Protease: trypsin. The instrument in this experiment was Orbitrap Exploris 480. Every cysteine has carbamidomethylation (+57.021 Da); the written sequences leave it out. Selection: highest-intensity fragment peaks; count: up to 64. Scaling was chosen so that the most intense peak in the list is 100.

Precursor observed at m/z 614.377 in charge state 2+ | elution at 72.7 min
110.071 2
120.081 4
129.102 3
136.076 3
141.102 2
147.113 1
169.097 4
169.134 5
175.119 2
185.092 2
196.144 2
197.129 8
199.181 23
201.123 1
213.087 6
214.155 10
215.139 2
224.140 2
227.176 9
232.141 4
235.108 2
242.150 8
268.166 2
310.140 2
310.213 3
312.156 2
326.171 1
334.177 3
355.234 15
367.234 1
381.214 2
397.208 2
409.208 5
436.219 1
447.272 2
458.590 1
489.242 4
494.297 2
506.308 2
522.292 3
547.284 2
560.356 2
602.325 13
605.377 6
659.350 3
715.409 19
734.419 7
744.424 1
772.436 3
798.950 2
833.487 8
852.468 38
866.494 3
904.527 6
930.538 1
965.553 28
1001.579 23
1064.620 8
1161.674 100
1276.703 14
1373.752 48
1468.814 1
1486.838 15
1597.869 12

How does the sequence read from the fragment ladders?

A precursor at m/z 614.377 with charge 2+ means a neutral mass of 1226.739 Da.

From the C-terminus, the y series, with water plus one proton (19.018) as its origin:
y1 175.119: +156.101 = R
y ion 506.308: +331.189 = unidentified residues
y ion 605.377: +99.069 = V
y ion 734.419: +129.042 = E
y ion 833.487: +99.068 = V
y ion 904.527: +71.040 = A
y ion 1001.579: +97.052 = P
Remainder from the last y ion to MH+: 226.17 = maybe L/I + L/I

These singly charged ions give only part of the sequence: (226.17 Da)PAVEV(331.189 Da)R.

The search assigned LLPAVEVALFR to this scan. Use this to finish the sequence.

LL weighs 226.168, for the gap of 226.17.
ALF weighs 331.190, for the gap of 331.189.
Calculated mass 1226.739 Da; observed 1226.739 Da.

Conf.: very high
Interpreted peaks: immonium F (120.081); y_1 (175.119); a_2 (199.181); b_2 (227.176); y_4 (506.308); y_5 (605.377); y_6 (734.419); y_7 (833.487); y_8 (904.527); y_9 (1001.579)
Further peaks fit a co-eluting peptide: IIQLPDPVLHLIQEGR (3+), giving y_2 (232.141); b_3 (355.234); y_4 (489.242); y_5 (602.325); y_6 (715.409); y_7 (852.468); y_8 (965.553); y_9 (1064.620); y_10 (1161.674); y_11 (1276.703); y_12 (1373.752); y_13 (1486.838)